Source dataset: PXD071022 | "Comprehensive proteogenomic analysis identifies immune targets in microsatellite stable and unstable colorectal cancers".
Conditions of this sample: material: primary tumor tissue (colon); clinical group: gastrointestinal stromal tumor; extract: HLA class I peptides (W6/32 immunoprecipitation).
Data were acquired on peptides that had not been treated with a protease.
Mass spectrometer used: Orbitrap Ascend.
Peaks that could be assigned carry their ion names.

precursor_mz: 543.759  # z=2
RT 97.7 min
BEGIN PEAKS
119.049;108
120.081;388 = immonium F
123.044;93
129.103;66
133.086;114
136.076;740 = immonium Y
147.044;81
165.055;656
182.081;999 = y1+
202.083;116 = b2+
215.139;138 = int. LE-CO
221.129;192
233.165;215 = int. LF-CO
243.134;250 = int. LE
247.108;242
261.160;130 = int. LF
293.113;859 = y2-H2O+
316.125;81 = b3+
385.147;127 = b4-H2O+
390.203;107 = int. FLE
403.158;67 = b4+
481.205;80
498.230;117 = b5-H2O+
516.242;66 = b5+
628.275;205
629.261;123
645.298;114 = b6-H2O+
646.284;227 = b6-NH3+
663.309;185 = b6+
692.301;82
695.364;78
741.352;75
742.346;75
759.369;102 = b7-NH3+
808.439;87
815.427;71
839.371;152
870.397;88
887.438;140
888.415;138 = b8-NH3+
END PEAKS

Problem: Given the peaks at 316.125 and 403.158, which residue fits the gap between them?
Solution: Delta = 87.033; match: serine (S) (residue mass 87.032).

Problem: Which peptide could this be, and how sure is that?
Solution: SNNSLFLEY (prob. 99%)

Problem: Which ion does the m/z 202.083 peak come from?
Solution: What appears at m/z 202.083 is b2+, namely the first 2 residues (SN), charge 1+.

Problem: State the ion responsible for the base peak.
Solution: You are looking at y1+ at m/z 182.081, which corresponds to the last residue (Y), charge 1+.

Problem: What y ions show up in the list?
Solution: y1.